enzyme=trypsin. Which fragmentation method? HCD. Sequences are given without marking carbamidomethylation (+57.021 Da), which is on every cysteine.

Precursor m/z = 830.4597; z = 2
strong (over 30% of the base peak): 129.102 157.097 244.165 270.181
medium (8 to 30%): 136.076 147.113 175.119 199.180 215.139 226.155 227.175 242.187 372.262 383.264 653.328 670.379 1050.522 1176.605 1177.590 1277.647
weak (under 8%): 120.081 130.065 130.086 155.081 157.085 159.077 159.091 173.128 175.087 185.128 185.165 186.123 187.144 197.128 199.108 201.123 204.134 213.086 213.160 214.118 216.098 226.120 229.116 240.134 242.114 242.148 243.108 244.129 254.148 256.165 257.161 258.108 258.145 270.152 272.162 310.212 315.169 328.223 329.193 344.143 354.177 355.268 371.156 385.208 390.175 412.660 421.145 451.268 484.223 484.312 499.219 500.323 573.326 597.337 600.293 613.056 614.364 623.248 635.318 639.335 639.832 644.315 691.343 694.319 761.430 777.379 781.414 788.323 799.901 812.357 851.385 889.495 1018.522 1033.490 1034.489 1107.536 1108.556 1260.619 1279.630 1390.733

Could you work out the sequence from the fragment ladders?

Since the precursor at m/z 830.4597 has charge 2+, its neutral mass is 1658.905 Da.

y ladder as read from the C-terminus, with water plus a proton (19.018) as the base:
y1 147.113: +128.095 = K
y2 244.165: +97.052 = P
y3 372.262: +128.097 = K
y4 500.323: +128.061 = Q
y5 614.364: +114.041 = N
y6 761.430: +147.066 = F
y7 889.495: +128.065 = Q
y8 1018.522: +129.027 = E
y10 1176.605: +158.083 = maybe A + S, or G + T; order not shown
y11 1277.647: +101.042 = T
y12 1390.733: +113.086 = L/I
Final y -> MH+: 269.18 = maybe L/I + R; order not shown

b ladder, starting at 1.007 for a proton, read from the N-terminus:
b 157.097: +156.090 = maybe R, or G + V; order not shown
b 270.181: +113.084 = L/I
b 383.264: +113.083 = L/I
b 484.312: +101.048 = T

From these steps alone: [156.090 Da]LLT[158.083 Da]EQFNQKPK. Each L may be isoleucine.

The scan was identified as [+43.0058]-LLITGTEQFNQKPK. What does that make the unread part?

[+43.0058]-L accounts for the 156.090 gap (calc. 156.090).
GT accounts for the 158.083 gap (calc. 158.069).
The peptide's calculated mass is 1658.899 Da.

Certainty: very strong, 99%
Peak labels:
imm(F): 120.08
a1: 129.10
y1-NH3: 130.09
y1: 147.11
b1: 157.10
internal TG: 159.08
internal IT-CO: 187.14
internal IT-H2O: 197.13
internal LI-CO: 199.18
internal IT: 215.14
y2-H2O: 226.16
internal LI: 227.18
a2: 242.19
internal NQ: 243.11
y2: 244.17
internal ITG-H2O: 254.15
internal QK: 257.16
internal EQ: 258.11
b2: 270.18
internal ITG: 272.16
internal LIT-H2O: 310.21
internal LIT: 328.22
a3: 355.27
y3: 372.26
b3: 383.26
internal QFN: 390.18
b4: 484.31
y4: 500.32
y5-NH3: 597.34
y5: 614.36
y11^2: 639.34
y6: 761.43
y7: 889.50
y8: 1018.52
y10: 1176.61
y11-NH3: 1260.62
y11: 1277.65
y12: 1390.73